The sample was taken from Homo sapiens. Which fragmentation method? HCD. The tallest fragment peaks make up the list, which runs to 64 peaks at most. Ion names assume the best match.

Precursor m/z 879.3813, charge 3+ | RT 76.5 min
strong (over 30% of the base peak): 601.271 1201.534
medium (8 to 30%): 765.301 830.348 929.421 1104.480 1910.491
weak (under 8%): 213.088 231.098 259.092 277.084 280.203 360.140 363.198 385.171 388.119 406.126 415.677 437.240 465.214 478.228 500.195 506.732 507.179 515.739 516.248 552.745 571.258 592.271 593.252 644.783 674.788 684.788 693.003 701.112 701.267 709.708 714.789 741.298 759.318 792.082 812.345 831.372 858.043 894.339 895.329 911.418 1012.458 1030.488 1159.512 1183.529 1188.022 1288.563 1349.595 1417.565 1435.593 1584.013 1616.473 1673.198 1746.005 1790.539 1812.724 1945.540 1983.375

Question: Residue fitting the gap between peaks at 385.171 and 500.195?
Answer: Between the peaks lies a gap of 115.024, matching aspartate (D), for which the residue mass is 115.027.

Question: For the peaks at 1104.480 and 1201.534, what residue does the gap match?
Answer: The step is 97.054; proline (P) has residue mass 97.053 and matches it.

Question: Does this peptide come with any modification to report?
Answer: Yes. Modification list: oxidation on M14.

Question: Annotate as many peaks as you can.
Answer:
- 363.198: y3
- 478.228: y4
- 593.252: y5
- 765.301: y7
- 894.339: y8
- 1104.480: y10
- 552.745: y10(2+)
- 1201.534: y11
- 601.271: y11(2+)
- 674.788: y12(2+)
- 385.171: b4
- 500.195: b5
- 759.318: b8
- 830.348: b9
- 929.421: b10
- 1159.512: b12
- 1288.563: b13
- 1435.593: b14
- 1183.529: y11-H2O
- 592.271: y11-H2O(2+)
- 741.298: b8-H2O
- 812.345: b9-H2O
- 911.418: b10-H2O
- 1012.458: b11-H2O
- 1417.565: b14-H2O
- 858.043: precursor-CH4SO(3+)
- 213.088: int. TE-H2O
- 231.098: int. TE
- 259.092: int. EE
- 277.084: int. EM[Oxidation]
- 360.140: int. TEE
- 388.119: int. EEM[Oxidation]-H2O
- 406.126: int. EEM[Oxidation]
- 437.240: int. PPLE
- 507.179: int. TEEM[Oxidation]

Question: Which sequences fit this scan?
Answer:
1. PTADDTSAAVTEEM[Oxidation]PPLEGDDDTSR | 99%

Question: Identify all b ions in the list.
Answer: b4, b5, b8, b9, b10, b12, b13 and b14.

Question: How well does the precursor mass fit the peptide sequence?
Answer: The computed m/z is 879.3766; the error is therefore +5.4 ppm.

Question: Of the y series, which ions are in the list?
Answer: y3, y4, y5, y7, y8, y10, y11 and y12.